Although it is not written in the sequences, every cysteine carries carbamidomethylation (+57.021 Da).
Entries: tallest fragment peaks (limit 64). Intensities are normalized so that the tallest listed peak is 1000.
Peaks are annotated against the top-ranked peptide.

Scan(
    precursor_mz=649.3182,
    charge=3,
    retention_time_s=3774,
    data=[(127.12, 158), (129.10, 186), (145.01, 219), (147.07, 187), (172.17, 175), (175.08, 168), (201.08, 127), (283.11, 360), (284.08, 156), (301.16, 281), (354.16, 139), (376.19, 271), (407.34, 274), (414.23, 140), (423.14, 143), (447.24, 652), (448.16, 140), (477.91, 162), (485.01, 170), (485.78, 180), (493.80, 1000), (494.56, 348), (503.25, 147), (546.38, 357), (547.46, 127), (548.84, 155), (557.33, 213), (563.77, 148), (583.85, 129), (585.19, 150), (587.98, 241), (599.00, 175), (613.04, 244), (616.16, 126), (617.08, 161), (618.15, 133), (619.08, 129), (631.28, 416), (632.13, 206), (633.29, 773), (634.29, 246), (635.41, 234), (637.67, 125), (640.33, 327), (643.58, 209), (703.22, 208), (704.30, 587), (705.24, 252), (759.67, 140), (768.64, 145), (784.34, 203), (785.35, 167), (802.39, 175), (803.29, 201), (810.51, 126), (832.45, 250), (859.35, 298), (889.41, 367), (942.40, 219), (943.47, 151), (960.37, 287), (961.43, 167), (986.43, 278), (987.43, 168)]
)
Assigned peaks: 493.80 [y11^2], 633.29 [y7], 447.24 [y5], 704.30 [y8], 889.41 [y10], 283.11 [b2-H2O], 546.38 [y6], 859.35 [b8], 960.37 [b9], 301.16 [b2 or y3-H2O], 986.43 [y11], 376.19 [y4], 705.24 [y8 iso1], 832.45 [y9], 634.29 [y7 iso1], 942.40 [b9-H2O], 643.58 [prec-H2O^3], 703.22 [b6], 784.34 [b7-H2O], 802.39 [b7], 175.08 [y1], 987.43 [y11 iso1], 961.43 [b9 iso1], 548.84 [b11-H2O^2], 943.47 [b9-H2O iso1], 414.23 [b3], 448.16 [y5 iso1], 547.46 [y6 iso1], 616.16 [b5]
Hits: {"YHLDSSVGTPGQASVAGGSR": 0.99}
Mods: none
Monoisotopic mass: 1944.9290 Da
Share of listed intensity explained: 57%
Backbone bonds with an ion: 14 of 19
Protein: Rho GTPase-activating protein SYDE1 (Syde1, G3X960)
Protein positions: 204-223
Measured neutral mass: 1944.933 Da
Stretches of unproven order: Y1-L3, D4-S5, G17-S19

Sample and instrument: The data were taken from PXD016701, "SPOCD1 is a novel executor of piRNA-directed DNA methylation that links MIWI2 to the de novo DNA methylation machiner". Species sampled: Mus musculus. For digestion, trypsin was used. Tandem mass spectra were obtained on Orbitrap Fusion Lumos by means of HCD fragmentation. Expect fragment mass errors of up to 0.5 m/z.